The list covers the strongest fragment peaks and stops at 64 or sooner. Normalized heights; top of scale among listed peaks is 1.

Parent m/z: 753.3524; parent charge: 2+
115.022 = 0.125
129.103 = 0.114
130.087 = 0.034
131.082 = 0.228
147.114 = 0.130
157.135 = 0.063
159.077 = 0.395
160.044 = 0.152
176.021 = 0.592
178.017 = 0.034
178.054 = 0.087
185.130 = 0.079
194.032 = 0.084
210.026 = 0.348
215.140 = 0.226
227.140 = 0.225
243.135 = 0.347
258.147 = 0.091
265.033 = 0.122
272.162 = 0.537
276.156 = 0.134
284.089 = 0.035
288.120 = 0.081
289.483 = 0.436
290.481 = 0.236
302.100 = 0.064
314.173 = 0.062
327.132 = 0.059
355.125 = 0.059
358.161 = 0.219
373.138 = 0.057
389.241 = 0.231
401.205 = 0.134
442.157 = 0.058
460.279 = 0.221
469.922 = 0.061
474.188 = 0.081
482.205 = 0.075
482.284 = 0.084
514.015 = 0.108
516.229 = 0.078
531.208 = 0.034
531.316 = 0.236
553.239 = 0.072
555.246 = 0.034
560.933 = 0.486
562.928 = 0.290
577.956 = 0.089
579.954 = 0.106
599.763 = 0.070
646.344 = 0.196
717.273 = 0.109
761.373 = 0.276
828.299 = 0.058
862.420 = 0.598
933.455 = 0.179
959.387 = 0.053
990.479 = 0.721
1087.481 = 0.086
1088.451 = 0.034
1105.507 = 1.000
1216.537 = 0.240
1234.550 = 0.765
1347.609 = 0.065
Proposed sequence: SAIEDGATDDAALEK
Confidence: very high, 99%
Mods: none | Elemental formula: C61H100N16O28 | Theoretical neutral mass: 1504.6893 Da | Precursor mass error: +0.6 ppm | Matched intensity: 63% | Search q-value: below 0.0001 | Precursor neutral mass: 1504.690 Da | Order not fixed by the main ion series: S1-A2
Annotation:
y1-18	129.103
y1-17	130.087
a2	131.082
y1	147.114
int. AI-28	157.135
b2	159.077
int. AI	185.130
int. IE-28	215.140
int. IE	243.135
y2-18	258.147
b3	272.162
y2	276.156
int. EDG-18	284.089
int. ATD	288.120
int. EDG	302.100
int. AIE	314.173
int. IED	358.161
int. EDGA	373.138
y3	389.241
b4	401.205
y4	460.279
b5	516.229
y5	531.316
b6-18	555.246
y6	646.344
y7	761.373
y8	862.420
y9	933.455
y10	990.479
y11	1105.507
y12-18	1216.537
y12	1234.550

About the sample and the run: Protease used: trypsin. Source instrument: Q Exactive.